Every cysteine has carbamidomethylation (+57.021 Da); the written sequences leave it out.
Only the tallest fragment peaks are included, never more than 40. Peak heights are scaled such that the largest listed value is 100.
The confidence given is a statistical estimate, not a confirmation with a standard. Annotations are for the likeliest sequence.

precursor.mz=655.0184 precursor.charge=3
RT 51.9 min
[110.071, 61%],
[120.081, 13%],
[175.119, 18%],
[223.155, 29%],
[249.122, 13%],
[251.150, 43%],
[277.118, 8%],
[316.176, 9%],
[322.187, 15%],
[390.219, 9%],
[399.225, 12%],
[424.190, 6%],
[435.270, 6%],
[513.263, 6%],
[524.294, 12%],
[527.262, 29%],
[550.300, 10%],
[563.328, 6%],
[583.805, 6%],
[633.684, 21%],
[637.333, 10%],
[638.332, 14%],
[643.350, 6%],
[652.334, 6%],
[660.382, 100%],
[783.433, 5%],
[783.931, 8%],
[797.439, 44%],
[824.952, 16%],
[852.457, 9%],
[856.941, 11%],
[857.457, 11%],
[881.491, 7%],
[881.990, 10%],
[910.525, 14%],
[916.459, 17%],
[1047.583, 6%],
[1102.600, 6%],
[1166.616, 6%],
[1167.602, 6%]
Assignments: 110.071 -> H immonium, 120.081 -> F immonium, 175.119 -> y1, 223.155 -> a2, 251.150 -> b2, 399.225 -> y6++, 424.190 -> internal-LM[+15.9949]Y, 524.294 -> y8++, 527.262 -> b8++, 563.328 -> y4, 583.805 -> b9++, 633.684 -> precursor-CH4SO+++, 643.350 -> y5-NH3, 652.334 -> b10++, 660.382 -> y5, 783.433 -> y12++, 783.931 -> y12++ 13C, 797.439 -> y6, 824.952 -> y13-CH4SO++, 852.457 -> b7-CH4SO, 856.941 -> y13++, 910.525 -> y7, 916.459 -> b7, 1047.583 -> y8, 1102.600 -> b9-CH4SO
Best hit: HLM[+15.9949]YLLEHLHPFLQR
Match confidence: 99%
Theoretical neutral mass: 1962.0298 Da | Share of listed intensity explained: 78% | Backbone bonds with an ion: 8 of 14 | Protein: Beta-1,4-galactosyltransferase 4 (B4GALT4, O60513) | Protein positions: 136-150 | Protein's organism: Homo sapiens | Measured neutral mass: 1962.033 Da | Residues the ladder does not order: H1-L2, Y4-E7, F12-Q14

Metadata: The origin of the sample is Homo sapiens. The enzyme used for digestion was trypsin. Fragmentation: HCD.